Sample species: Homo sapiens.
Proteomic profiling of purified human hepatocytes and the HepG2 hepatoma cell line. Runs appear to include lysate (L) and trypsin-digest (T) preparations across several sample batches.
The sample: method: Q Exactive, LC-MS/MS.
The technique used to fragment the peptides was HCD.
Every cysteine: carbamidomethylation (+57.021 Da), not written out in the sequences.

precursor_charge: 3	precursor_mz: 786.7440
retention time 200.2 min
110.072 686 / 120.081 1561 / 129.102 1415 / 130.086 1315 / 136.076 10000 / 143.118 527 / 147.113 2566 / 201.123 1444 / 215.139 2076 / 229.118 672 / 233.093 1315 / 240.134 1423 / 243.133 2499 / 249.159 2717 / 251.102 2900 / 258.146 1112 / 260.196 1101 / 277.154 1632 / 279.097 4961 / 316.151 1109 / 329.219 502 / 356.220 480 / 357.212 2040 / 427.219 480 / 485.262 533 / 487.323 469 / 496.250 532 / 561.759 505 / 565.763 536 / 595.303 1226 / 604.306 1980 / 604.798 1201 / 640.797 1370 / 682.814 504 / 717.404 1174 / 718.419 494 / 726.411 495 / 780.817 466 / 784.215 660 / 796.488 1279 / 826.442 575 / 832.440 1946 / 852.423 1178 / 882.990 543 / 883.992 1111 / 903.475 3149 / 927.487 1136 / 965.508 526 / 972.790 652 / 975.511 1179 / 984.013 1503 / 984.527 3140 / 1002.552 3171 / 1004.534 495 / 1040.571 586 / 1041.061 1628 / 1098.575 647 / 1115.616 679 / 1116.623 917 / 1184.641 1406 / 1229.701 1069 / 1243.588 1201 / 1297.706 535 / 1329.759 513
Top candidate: YDISDLGQHTLIVADTENLLK - confident, 99%
Mods: none; Chemical formula: C104H168N26O36; Theoretical neutral mass: 2357.2115 Da; Mass error: -0.5 ppm; Explained intensity: 58%; Observed mass: 2357.210 Da; Residues whose order the peaks leave open: Y1-D2, S4-D5, G7-H9, T16-E17, N18-L19
Ions assigned:
m/z 110.07: imm H
m/z 129.10: y1-H2O+
m/z 130.09: y1-NH3+
m/z 136.08: imm Y
m/z 147.11: y1+
m/z 201.12: internal IS
m/z 215.14: internal TL
m/z 229.12: internal DI
m/z 251.10: a2+
m/z 260.20: y2+
m/z 279.10: b2+
m/z 316.15: internal DIS
m/z 487.32: y4+
m/z 565.76: b10++
m/z 717.40: y6+
m/z 826.44: y15++
m/z 832.44: y7+
m/z 882.99: y16++
m/z 903.48: y8+
m/z 975.51: y18-NH3++
m/z 984.01: y18++
m/z 984.53: y9-H2O+
m/z 1002.55: y9+
m/z 1040.57: y19++
m/z 1115.62: y10+
m/z 1116.62: y10+ 13C
m/z 1243.59: b11+
m/z 1329.76: y12+